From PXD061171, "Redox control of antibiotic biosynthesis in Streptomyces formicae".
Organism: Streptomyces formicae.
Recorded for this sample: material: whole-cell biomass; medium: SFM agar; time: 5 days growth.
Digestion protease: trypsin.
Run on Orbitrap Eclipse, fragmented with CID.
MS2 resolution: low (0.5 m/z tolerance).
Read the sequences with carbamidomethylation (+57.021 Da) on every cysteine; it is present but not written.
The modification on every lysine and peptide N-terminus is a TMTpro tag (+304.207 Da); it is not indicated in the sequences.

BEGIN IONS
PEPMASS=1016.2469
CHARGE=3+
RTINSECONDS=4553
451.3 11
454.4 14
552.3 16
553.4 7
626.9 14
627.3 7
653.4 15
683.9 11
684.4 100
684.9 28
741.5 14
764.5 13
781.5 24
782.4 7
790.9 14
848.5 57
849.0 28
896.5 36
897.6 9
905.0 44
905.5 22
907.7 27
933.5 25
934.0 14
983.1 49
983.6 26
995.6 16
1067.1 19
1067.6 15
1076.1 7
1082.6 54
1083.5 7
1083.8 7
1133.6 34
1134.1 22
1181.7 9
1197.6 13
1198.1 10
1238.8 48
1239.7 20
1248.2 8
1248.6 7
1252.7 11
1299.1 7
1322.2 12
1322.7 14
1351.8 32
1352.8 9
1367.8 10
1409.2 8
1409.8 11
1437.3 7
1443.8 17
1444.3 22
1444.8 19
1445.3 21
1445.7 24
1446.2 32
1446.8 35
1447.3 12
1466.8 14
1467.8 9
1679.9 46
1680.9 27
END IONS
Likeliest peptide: VAKPTFN(deam)NVDIGVSVDQTTK [0.80]; VAKPTFNN(deam)VDIGVSVDQTTK [0.15]
The peaks do not settle the modification site.
Protein match: Cholesterol esterase (KY5_5546, A0A291QGF0)
Protein positions: 131-150
Species: Streptomyces formicae
Assigned peaks (top candidate): 451.3: y1 | 552.3: y2 | 653.4: y3 | 781.5: y4 | 896.5: y5 | 995.6: y6 | 1082.6: y7 | 1181.7: y8 | 1238.8: y9 | 1351.8: y10 | 1466.8: y11 | 1679.9: y13 | 1322.7: y19^2 | 907.7: b3 | 454.4: b3^2 | 1252.7: b6 | 626.9: b6^2 | 1367.8: b7 | 684.4: b7^2 | 741.5: b8^2 | 790.9: b9^2 | 848.5: b10^2 | 905.0: b11^2 | 933.5: b12^2 | 983.1: b13^2 | 1076.1: b15^2 | 1133.6: b16^2 | 1197.6: b17^2 | 1248.2: b18^2 | 1299.1: b19^2 | 764.5: y4-17 | 1067.1: b15-18^2 | 782.4: y4 M+1 | 897.6: y5 M+1 | 1083.5: y7 M+1 | 1239.7: y9 M+1 | 1352.8: y10 M+1 | 1467.8: y11 M+1 | 1680.9: y13 M+1